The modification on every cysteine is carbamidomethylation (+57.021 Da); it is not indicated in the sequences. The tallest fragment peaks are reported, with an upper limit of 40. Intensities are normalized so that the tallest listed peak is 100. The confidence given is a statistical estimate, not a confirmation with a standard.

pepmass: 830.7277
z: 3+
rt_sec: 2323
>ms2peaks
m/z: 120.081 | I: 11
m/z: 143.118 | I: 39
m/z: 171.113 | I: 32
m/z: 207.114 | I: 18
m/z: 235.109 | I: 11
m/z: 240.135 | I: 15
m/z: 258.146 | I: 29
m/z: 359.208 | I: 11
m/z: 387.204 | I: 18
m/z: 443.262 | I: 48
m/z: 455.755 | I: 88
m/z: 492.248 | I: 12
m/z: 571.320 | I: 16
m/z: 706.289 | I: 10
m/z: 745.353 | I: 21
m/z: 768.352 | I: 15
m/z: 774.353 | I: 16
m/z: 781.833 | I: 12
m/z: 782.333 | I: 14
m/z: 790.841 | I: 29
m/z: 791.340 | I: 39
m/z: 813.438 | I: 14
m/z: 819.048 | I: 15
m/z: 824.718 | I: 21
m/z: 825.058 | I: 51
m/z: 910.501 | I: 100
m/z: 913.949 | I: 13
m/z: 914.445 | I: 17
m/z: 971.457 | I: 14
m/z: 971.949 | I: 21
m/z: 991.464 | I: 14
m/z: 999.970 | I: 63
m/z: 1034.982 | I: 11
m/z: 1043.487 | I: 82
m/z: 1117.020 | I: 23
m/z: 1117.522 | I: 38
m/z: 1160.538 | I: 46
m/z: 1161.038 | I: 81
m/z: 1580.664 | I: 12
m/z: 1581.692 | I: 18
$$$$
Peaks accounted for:
y4+: 443.262
y5+ +Q: 571.320
y8+ +PEI: 910.501
y8++: 455.755
y16++: 913.949
y17++ +D: 971.457
y18++ +G: 999.970
y19++ +S: 1043.487
y20++ +F: 1117.020
y21++ +S: 1160.538
b2+ +GL: 171.113
b3+ +S: 258.146
b5+ +FS: 492.248
b15+: 1580.664
b15++: 790.841
y18-NH3++: 991.464
b3-H2O+: 240.135
b4-H2O+: 387.204
b15-H2O++: 781.833
b15-NH3++: 782.333
a2+: 143.118
prec-H2O+++: 824.718
prec-NH3+++: 825.058
int. SF-CO: 207.114
int. SF: 235.109
immonium F: 120.081
b15++ iso1: 791.340
y16++ iso1: 914.445
y20++ iso1: 1117.522
y21++ iso1: 1161.038
Matches: {"GLSFSGDSDVEKDNEPEIQPAQK": "90%"}
Mass error: +2.2 ppm; Explained intensity: 87%; Source protein: PiggyBac transposable element-derived protein 1 (PGBD1, Q96JS3); Residues: 356-378; Observed mass: 2489.161 Da; Order not fixed by the main ion series: G1-L2, S8-E15, P16-I18, P20-K23

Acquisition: Sample source (organism): Homo sapiens. The peptide ions were fragmented by HCD.